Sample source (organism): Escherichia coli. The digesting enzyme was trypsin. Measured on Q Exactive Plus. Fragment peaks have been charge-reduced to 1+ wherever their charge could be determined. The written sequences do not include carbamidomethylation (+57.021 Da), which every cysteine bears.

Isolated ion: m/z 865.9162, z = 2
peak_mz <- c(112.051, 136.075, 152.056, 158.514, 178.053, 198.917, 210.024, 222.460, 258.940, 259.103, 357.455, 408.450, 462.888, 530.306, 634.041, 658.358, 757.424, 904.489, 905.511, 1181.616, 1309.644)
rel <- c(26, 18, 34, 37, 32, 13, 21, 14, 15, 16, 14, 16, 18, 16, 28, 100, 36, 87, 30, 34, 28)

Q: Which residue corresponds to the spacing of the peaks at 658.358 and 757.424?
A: They sit 99.066 apart, and that matches valine (V) (residue mass 99.068).

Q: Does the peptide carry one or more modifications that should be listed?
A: Nope.

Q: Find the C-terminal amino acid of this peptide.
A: It is arginine (R).

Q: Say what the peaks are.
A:
  530.306 y5
  658.358 y6
  757.424 y7
  904.489 y8
  1181.616 y10
  1309.644 y11
  259.103 b3
  136.075 imm Y

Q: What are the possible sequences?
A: NSGYQNYFVQGANLR [0.99]

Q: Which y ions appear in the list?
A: y5, y6, y7, y8, y10 and y11.

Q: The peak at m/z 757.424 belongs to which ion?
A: What appears at m/z 757.424 is y7, namely the last 7 residues (VQGANLR), charge 1+.

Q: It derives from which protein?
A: Phosphoglycerol transferase I (mdoB, Q8XB59), residues 252 to 266.